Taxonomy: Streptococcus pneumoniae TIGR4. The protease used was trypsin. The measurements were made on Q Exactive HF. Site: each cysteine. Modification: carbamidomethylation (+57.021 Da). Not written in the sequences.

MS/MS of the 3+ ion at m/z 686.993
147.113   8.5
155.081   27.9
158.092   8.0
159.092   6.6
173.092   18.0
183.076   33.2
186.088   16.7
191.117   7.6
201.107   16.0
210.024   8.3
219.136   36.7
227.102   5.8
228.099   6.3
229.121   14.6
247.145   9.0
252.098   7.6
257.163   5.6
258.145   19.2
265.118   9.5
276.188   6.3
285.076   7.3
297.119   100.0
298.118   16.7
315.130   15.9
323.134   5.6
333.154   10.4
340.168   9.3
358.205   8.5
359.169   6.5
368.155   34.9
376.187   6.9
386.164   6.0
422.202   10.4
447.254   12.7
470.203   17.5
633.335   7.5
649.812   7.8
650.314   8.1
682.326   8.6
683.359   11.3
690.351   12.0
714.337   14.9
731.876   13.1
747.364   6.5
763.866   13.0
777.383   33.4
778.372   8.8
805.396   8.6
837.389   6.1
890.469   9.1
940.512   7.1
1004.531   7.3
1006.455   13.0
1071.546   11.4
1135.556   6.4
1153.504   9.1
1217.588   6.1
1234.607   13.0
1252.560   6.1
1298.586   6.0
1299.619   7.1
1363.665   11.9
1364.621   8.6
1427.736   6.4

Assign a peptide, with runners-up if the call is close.
EANAFVEYMTRPEVM(ox)QK - 0.99

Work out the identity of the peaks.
[(147.113, "y1"), (173.092, "a2"), (183.076, "b2-H2O"), (258.145, "y2-NH3"), (297.119, "b3-H2O"), (315.130, "b3"), (333.154, "int. NAF"), (358.205, "y3-CH4SO"), (368.155, "b4-H2O"), (376.187, "int. FVE"), (386.164, "b4"), (422.202, "y3"), (649.812, "y10^2+"), (650.314, "y5"), (714.337, "y11^2+"), (747.364, "y6"), (763.866, "y12^2+"), (837.389, "y13^2+"), (940.512, "y8-CH4SO"), (1004.531, "y8"), (1135.556, "y9"), (1363.665, "y11-CH4SO")]

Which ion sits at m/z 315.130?
m/z 315.130 = b3; the first 3 residues (EAN), charge 1+.